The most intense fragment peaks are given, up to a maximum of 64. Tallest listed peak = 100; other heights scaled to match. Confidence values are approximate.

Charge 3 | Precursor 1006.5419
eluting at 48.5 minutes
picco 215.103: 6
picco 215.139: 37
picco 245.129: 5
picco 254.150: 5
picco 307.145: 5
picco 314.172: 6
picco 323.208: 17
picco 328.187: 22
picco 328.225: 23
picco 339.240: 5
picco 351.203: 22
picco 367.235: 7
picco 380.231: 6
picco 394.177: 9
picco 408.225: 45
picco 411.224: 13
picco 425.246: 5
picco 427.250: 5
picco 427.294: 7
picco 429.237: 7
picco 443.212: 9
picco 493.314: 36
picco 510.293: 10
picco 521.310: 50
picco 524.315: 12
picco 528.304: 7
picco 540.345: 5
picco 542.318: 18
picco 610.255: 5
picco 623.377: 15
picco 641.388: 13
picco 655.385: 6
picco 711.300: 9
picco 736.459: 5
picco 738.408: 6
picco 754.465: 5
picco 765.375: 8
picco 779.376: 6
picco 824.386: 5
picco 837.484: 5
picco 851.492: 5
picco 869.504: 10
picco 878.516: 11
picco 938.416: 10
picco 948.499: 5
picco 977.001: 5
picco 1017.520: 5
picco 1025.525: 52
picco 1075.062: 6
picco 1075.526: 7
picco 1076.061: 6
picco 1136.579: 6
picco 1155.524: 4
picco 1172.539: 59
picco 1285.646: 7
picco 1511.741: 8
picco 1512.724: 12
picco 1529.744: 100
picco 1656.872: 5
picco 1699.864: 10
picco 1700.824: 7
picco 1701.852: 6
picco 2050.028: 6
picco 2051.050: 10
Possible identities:
#1 TIIVDVLDVPGPVGIPFLPHNLTTDSC(+57.02)K | near certain
Formula: C137H221N33O41S
Precursor mass error: +3.2 ppm
Matched intensity: 76%
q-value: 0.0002
Precursor neutral mass: 3016.604 Da
What each peak is: y2 307.145, y3 394.177, y5 610.255, y6 711.300, y7 824.386, y8 938.416, y10 1172.539, y13 1529.744, y13²⁺ 765.375, y15 1699.864, y17²⁺ 948.499, y18²⁺ 977.001, y19 2050.028, y19²⁺ 1025.525, y20²⁺ 1075.062, b2 215.139, b3 328.225, b4 427.294, b5 542.318, b6 641.388, b7 754.465, b8 869.504, y10-NH3 1155.524, y13-H2O 1511.741, y13-NH3 1512.724, b5-H2O 524.315, b6-H2O 623.377, b7-H2O 736.459, b8-H2O 851.492, internal VD 215.103, internal PF 245.129, internal VPG 254.150, internal VDV 314.172, internal IVD 328.187, internal VPGP 351.203, internal PVGI 367.235, internal PGPVG 408.225, internal DVLD 443.212, internal PGPVGI 521.310

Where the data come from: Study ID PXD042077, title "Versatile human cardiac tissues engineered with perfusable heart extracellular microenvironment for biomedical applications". Material from Sus scrofa domesticus was analysed. Proteolytic enzyme: trypsin. Instrument and fragmentation method: Q Exactive HF, HCD.